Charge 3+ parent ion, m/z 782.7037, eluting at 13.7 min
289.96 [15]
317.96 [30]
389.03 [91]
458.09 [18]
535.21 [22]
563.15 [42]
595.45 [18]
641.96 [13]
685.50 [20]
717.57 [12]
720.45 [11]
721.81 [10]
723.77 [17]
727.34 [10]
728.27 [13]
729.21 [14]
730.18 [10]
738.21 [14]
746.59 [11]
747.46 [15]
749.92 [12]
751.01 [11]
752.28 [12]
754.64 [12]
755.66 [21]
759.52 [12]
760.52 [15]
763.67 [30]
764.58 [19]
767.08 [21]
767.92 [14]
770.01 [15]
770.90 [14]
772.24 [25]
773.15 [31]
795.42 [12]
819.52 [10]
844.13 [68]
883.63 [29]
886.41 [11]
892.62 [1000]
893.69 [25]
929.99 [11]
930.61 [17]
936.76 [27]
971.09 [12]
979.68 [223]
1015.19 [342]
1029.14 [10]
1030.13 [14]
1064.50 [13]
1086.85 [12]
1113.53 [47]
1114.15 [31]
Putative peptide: C(+71.04)E(+14.02)AC(+71.04)PPGYSGPTHQGVGLAFAK 0.40 / another sequence or form 0.60
Neutral mass: 2345.089 Da
Matched peaks:
685.50 → y14²⁺
767.08 → y15²⁺
844.13 → y17²⁺
892.62 → y18²⁺
979.68 → y19²⁺
1015.19 → y20²⁺
317.96 → b2
389.03 → b3
563.15 → b4

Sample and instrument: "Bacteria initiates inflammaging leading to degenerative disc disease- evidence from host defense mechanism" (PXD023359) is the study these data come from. Sample organism: Homo sapiens. Experimental condition: clinical group: normal disc. Proteolytic enzyme: trypsin. Mass spectrometer LTQ Orbitrap Velos, fragmentation CID. MS2 resolution: low (0.5 m/z tolerance).